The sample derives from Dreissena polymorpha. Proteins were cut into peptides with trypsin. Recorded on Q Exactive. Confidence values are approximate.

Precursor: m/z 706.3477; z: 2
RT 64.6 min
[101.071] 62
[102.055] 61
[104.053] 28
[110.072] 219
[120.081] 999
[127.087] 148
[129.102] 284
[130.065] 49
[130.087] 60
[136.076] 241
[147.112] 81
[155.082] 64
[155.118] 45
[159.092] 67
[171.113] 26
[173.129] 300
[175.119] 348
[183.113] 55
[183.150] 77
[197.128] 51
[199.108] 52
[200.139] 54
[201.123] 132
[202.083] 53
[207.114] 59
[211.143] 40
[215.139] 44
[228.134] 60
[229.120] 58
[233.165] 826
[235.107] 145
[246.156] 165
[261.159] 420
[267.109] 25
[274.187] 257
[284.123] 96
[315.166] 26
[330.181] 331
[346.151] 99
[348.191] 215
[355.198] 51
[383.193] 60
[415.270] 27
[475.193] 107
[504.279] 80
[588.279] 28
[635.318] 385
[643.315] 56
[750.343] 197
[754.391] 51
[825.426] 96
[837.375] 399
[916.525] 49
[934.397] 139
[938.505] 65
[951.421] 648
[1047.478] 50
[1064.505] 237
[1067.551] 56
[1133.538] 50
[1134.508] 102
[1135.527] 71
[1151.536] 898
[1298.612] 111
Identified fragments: 175.119 y1 | 274.187 y2 | 504.279 y4 | 635.318 y5 | 750.343 y6 | 837.375 y7 | 951.421 y8 | 1064.505 y9 | 1151.536 y10 | 1298.612 y11 | 261.159 b2 | 348.191 b3 | 934.397 y8-NH3 | 1047.478 y9-NH3 | 1134.508 y10-NH3 | 330.181 b3-H2O | 233.165 a2 | 173.129 SL-CO internal | 183.113 SL-H2O internal | 200.139 LN-CO internal | 201.123 SL internal | 202.083 NS internal | 207.114 FS-CO internal | 228.134 LN internal | 229.120 EV internal | 235.107 FS internal | 315.166 SLN internal | 102.055 imm E | 104.053 imm M | 120.081 imm F
Hits: {"IFSLNSDMTEVR": 0.99}
Mods: none | Formula: C60H98N16O21S | Intensity explained: 74% | Bond coverage: 10 of 11 | From protein: PH domain-containing protein (DPMN_018331, A0A9D4NI70) | Location: 115-126 | Taxon: Dreissena polymorpha | Observed mass: 1410.681 Da | Stretches of unproven order: T9-E10